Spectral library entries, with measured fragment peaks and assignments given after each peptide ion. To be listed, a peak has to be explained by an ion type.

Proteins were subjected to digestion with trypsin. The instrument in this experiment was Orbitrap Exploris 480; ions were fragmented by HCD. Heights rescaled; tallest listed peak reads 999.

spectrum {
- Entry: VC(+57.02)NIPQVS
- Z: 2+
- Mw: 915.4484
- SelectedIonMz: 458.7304
205.118: 251 "y2", 232.111: 44 "a2", 260.106: 531 "b2", 325.187: 173 "int. NIP", 374.149: 908 "b3", 388.164: 117 "int. C(+57.02)NI", 413.203: 50 "y4-NH3", 430.229: 138 "y4", 487.233: 999 "b4", 556.292: 46 "a5"
584.286: 162 "b5", 684.349: 60 "a6", 712.344: 152 "b6"
}
Confidence: probable, 95%

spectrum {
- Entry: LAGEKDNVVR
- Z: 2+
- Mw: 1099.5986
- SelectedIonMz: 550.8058
129.065: 32 "int. AG", 157.133: 406 "a2", 158.092: 28 "y1-NH3", 159.076: 45 "int. GE-CO", 175.119: 251 "y1", 185.128: 271 "b2", 187.071: 63 "int. GE", 230.077: 13 "int. DN", 242.150: 124 "b3", 257.161: 25 "y2-NH3"
258.108: 36 "int. AGE", 274.187: 76 "y2", 297.156: 19 "int. GEK-H2O", 315.166: 12 "int. GEK", 329.145: 14 "int. DNV", 343.197: 52 "a4", 357.200: 49 "y6-NH3++", 365.713: 222 "y6++", 371.192: 35 "b4", 373.255: 43 "y3"
421.229: 67 "y7-H2O++", 430.192: 27 "int. GEKD", 430.234: 61 "y7++", 449.740: 31 "y8-H2O++", 450.233: 33 "y8-NH3++", 458.745: 548 "y8++", 470.272: 23 "y4-NH3", 485.259: 57 "y9-H2O++", 485.753: 42 "y9-NH3++", 487.298: 289 "y4"
494.264: 999 "y9++", 541.801: 53 "parent-H2O++", 585.298: 14 "y5-NH3", 596.305: 15 "b6-H2O", 602.325: 519 "y5", 614.313: 23 "b6", 713.395: 26 "y6-NH3", 728.355: 18 "b7", 730.419: 430 "y6", 827.423: 37 "b8"
841.455: 16 "y7-H2O", 859.461: 106 "y7", 898.475: 27 "y8-H2O", 899.460: 47 "y8-NH3", 916.483: 728 "y8", 926.489: 19 "b9", 970.495: 20 "y9-NH3", 987.520: 256 "y9"
}
Confidence: secure, 99%

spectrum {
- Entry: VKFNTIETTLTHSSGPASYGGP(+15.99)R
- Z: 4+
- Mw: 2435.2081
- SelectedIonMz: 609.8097
110.071: 250 "imm(H)", 120.081: 172 "imm(F)", 136.076: 861 "y2-NH3++", 175.118: 120 "y1", 215.139: 59 "int. TI", 228.170: 98 "b2", 239.114: 63 "int. TH", 271.140: 89 "y2-NH3", 283.140: 87 "y5++", 288.167: 57 "y2"
345.188: 144 "y3", 402.209: 999 "y4", 565.271: 301 "y5", 572.319: 58 "b5-H2O", 585.771: 77 "y12-H2O++", 590.326: 147 "b5", 594.776: 74 "y12++", 645.296: 60 "y13++", 652.304: 389 "y6", 701.842: 54 "y14++"
703.417: 55 "b6", 723.344: 126 "y7", 752.360: 88 "y15++", 799.912: 193 "b15-H2O++", 802.883: 104 "y16++", 808.917: 236 "b15++", 858.402: 73 "y17-H2O++", 858.902: 84 "y17-NH3++", 867.405: 104 "y17++", 877.419: 56 "y9"
892.964: 92 "b17++", 927.472: 94 "b18-H2O++", 964.447: 76 "y10", 1051.475: 155 "y11", 1188.539: 74 "y12"
}
Confidence: probable, 90%

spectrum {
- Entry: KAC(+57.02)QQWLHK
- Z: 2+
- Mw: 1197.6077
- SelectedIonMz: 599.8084
110.071: 801 "imm(H)", 129.102: 999 "y1-H2O", 130.086: 195 "y1-NH3", 147.112: 427 "y1", 266.161: 166 "y2-H2O", 284.171: 326 "y2", 397.255: 448 "y3", 527.254: 57 "y8-NH3++", 535.763: 88 "y8++", 887.455: 74 "a7"
915.452: 161 "b7", 999.482: 149 "y7", 1070.516: 229 "y8"
}
Confidence: secure, 99%